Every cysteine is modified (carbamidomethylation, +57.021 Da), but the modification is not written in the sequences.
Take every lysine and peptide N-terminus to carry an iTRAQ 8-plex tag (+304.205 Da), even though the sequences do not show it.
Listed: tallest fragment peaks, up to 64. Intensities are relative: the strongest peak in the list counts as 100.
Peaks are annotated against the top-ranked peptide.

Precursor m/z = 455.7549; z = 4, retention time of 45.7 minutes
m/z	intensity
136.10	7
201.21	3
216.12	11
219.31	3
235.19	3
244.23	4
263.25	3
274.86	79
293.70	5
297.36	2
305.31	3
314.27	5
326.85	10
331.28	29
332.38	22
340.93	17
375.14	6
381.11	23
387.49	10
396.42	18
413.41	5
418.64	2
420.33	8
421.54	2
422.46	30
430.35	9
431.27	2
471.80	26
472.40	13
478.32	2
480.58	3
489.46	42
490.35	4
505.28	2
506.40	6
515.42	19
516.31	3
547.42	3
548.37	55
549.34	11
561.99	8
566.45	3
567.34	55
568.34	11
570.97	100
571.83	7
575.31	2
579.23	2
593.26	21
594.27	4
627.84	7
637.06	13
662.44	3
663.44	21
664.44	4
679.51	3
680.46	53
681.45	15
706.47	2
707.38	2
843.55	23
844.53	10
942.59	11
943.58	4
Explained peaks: 570.97 [y7^2+]; 274.86 [y2^2+]; 548.37 [y2]; 567.34 [b2]; 680.46 [b3]; 489.46 [y6^2+]; 422.46 [b4^2+]; 471.80 [b5^2+]; 843.55 [b4]; 663.44 [y3]; 515.42 [b6^2+]; 396.42 [y4^2+]; 340.93 [b3^2+]; 681.45 [b3 13C]; 637.06 [b8^2+]; 942.59 [b5]; 568.34 [b2 13C]; 844.53 [b4 13C]; 420.33 [b1]; 561.99 [y7-H2O^2+]; 136.10 [Y immonium]; 506.40 [b6-H2O^2+]; 943.58 [b5 13C]; 664.44 [y3 13C]; 662.44 [b3-H2O]
Possible peptides:
* DFIYVSQDPK (0.99)
Modifications: only the fixed ones
Molecular formula: C70[13C]14H130N18[15N]2O24
Monoisotopic mass: 1818.9977 Da
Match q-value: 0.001
From protein: Trifunctional enzyme subunit beta, mitochondrial (Hadhb, Q60587)
Location: 340-349
Residues whose order the peaks leave open: P9-K10

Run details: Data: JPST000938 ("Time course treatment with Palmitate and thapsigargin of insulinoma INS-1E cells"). This one is from Rattus rattus. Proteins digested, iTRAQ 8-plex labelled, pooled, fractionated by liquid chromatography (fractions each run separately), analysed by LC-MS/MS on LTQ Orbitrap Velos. Sample details: material: INS-1E insulinoma cells; strain: INS-1E. The proteins were cleaved with trypsin. MS2 spectra: CID, acquired on LTQ Orbitrap Velos. Fragment masses are of low resolution, good to about 0.5 m/z.